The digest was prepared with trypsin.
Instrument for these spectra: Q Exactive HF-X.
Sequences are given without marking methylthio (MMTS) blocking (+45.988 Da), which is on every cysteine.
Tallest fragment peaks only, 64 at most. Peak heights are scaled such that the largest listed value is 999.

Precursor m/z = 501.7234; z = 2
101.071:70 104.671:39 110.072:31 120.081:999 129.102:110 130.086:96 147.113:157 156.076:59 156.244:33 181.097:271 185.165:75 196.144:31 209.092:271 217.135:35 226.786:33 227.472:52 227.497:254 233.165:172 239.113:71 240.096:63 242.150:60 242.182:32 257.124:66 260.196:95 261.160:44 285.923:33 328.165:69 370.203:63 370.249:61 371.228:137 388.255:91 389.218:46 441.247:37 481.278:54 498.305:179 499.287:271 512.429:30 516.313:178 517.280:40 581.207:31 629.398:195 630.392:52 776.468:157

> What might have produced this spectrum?
[-17.0265]-QPCEQAGLK
Assignment confidence: 99%

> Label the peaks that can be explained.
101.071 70 Imm-Q
104.671 39 ?
110.072 31 ?
120.081 999 ?
129.102 110 y1-18
130.086 96 y1-17
147.113 157 y1
156.076 59 ?
156.244 33 ?
181.097 271 a2
185.165 75 ?
196.144 31 ?
209.092 271 b2
217.135 35 ?
226.786 33 ?
227.472 52 ?
227.497 254 ?
233.165 172 ?
239.113 71 ?
240.096 63 ?
242.150 60 AGL internal
242.182 32 ?
257.124 66 QAG internal
260.196 95 y2
261.160 44 ?
285.923 33 ?
328.165 69 ?
370.203 63 ?
370.249 61 ?
371.228 137 y4-17
388.255 91 y4
389.218 46 ?
441.247 37 ?
481.278 54 ?
498.305 179 ?
499.287 271 y5-17
512.429 30 ?
516.313 178 y5
517.280 40 ?
581.207 31 ?
629.398 195 ?
630.392 52 ?
776.468 157 ?

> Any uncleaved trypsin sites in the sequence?
It has none.

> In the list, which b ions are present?
b2.

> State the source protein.
Ectonucleoside triphosphate diphosphohydrolase 3 (ENTPD3, O75355), residues 8 to 16.